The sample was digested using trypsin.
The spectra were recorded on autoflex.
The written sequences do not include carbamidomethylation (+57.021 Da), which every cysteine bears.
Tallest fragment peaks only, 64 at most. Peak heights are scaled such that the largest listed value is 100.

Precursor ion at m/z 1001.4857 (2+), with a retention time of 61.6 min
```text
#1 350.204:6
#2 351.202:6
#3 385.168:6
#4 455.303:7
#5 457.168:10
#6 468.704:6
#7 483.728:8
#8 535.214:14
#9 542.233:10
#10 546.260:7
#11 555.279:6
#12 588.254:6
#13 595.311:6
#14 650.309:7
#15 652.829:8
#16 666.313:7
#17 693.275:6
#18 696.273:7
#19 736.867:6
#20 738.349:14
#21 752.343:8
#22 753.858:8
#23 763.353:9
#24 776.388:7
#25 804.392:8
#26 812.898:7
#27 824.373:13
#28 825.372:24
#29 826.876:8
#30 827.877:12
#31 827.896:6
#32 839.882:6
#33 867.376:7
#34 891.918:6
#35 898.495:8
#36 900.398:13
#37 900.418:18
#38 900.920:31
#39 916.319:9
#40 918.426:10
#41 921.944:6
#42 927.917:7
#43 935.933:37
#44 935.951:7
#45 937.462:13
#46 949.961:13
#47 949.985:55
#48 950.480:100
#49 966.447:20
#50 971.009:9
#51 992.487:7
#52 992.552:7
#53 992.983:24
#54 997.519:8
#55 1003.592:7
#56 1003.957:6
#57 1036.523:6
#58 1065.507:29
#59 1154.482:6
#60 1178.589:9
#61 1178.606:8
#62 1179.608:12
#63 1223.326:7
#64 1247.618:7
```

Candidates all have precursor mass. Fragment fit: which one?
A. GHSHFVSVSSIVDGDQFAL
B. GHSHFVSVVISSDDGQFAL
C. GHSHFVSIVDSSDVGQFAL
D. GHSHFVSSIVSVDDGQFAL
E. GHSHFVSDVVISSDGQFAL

GHSHFVSDVVISSDGQFAL, listed as E. Matched ions (b and y): 6 for A, 7 for B, 5 for C, 6 for D and 14 for E.

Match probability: 0.99
Fragment matches:
y3	350.204
b9^2+	483.728
y6	650.309
b7	752.343
b15-H2O^2+	753.858
y8	824.373
b16^2+	826.876
b8	867.376
b17-NH3^2+	891.918
b17^2+	900.418
b17^2+ iso1	900.920
b18^2+	935.933
y9	937.462
b9	966.447
precursor-H2O^2+	992.487
precursor-NH3^2+	992.983
y10	1036.523
b10	1065.507
b11	1178.589
b12-H2O	1247.618